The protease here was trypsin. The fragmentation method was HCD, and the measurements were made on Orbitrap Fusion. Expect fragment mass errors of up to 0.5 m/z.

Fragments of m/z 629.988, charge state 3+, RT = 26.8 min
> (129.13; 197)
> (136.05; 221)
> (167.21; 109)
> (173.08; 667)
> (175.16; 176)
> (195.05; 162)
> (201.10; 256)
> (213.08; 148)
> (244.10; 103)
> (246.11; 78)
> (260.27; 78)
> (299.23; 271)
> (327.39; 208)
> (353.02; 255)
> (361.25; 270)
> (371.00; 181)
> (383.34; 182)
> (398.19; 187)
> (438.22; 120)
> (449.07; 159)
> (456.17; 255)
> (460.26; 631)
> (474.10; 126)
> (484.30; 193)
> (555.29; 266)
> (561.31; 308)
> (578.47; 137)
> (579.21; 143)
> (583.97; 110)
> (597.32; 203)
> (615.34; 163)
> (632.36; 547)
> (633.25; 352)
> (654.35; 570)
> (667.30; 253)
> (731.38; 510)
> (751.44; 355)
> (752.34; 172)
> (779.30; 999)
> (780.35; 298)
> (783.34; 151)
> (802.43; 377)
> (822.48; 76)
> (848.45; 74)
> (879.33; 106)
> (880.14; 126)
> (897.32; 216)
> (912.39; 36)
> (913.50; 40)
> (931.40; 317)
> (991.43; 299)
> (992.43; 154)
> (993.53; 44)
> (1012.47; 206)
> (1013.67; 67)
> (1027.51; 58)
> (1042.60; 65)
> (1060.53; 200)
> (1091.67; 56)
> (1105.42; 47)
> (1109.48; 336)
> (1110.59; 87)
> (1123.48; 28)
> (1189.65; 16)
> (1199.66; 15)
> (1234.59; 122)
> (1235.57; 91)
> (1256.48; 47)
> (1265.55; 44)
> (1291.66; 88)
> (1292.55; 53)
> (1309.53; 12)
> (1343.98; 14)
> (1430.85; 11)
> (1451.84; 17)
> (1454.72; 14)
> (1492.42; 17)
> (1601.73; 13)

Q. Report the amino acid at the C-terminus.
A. R, that is, arginine.

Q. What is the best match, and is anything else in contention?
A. RIQYAFPDNEGHVSVR [almost certain, 99%]

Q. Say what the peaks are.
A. 129.13 a1+, 136.05 immonium Y, 175.16 y1+, 299.23 y5++, 361.25 y3+, 398.19 b3+, 449.07 y8++, 460.26 y4+, 555.29 y10++, 561.31 b4+, 597.32 y5+, 615.34 b5-NH3+, 632.36 b5+, 654.35 y6+, 751.44 a6+, 779.30 b6+, 780.35 b6+ 13C, 783.34 y7+, 897.32 y8+, 991.43 b8+, 992.43 b8+ 13C, 1012.47 y9+, 1105.42 b9+, 1109.48 y10+, 1110.59 y10+ 13C, 1234.59 b10+, 1235.57 b10+ 13C, 1256.48 y11+, 1291.66 b11+, 1292.55 b11+ 13C

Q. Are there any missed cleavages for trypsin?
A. 1, located after R1.